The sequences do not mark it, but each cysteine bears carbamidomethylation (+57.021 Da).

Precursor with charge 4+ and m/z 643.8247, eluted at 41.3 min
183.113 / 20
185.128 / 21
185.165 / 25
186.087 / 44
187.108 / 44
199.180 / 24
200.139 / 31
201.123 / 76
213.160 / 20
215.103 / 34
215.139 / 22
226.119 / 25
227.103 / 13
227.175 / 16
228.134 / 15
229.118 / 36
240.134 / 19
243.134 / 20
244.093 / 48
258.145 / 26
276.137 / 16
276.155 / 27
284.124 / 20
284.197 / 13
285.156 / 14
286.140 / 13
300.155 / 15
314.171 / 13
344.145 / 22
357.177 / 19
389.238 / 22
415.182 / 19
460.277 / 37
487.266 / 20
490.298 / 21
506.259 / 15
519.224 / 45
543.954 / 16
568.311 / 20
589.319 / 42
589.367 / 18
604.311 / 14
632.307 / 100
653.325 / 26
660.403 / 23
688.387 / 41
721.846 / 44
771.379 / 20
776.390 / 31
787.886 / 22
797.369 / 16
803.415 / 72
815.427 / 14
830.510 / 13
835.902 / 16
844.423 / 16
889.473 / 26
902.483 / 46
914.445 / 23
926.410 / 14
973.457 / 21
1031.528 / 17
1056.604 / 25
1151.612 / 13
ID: M(ox)KDGAILGNAGHFNVEVDVEALEK 99%
Mods: oxidation on M1
Elemental formula: C111H178N30O38S
Calculated mass: 2571.2639 Da
Organism: Coprothermobacter proteolyticus
Order not fixed by the main ion series: M1-K2, D3-A5, G8-N14, E23-K24
Annotation: b6 at 632.31, y7 at 803.42, internal-DGA at 244.09, y8 at 902.48, b5 at 519.22, b14²⁺ at 721.85, y5 at 589.32, y6 at 688.39, y4 at 460.28, y2 at 276.16, y2-H2O at 258.15, y17²⁺ at 914.45, internal-EVD at 344.15, y3 at 389.24, b6-CH4SO at 568.31, b15²⁺ at 771.38, internal-DGAI at 357.18, internal-DVEA at 415.18, y9 at 1031.53, b2 at 276.14, b16²⁺ at 835.90, internal-VEA at 300.16, a6 at 604.31, internal-LGN at 285.16, internal-ILG at 284.20, internal-VDV at 314.17

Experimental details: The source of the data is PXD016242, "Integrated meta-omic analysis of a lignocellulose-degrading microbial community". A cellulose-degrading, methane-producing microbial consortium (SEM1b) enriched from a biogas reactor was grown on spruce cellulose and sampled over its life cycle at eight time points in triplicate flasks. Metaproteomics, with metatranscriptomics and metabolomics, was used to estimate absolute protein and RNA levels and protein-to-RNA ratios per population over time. Sample conditions: organism: SEM1b microbial consortium (Ruminiclostridium thermocellum, Coprothermobacter proteolyticus, Methanothermobacter thermautotrophicus and others); material: cells from culture; medium: spruce cellulose medium; time: 23 h. Proteolysis was carried out with trypsin. Fragmentation: HCD; instrument: Q Exactive.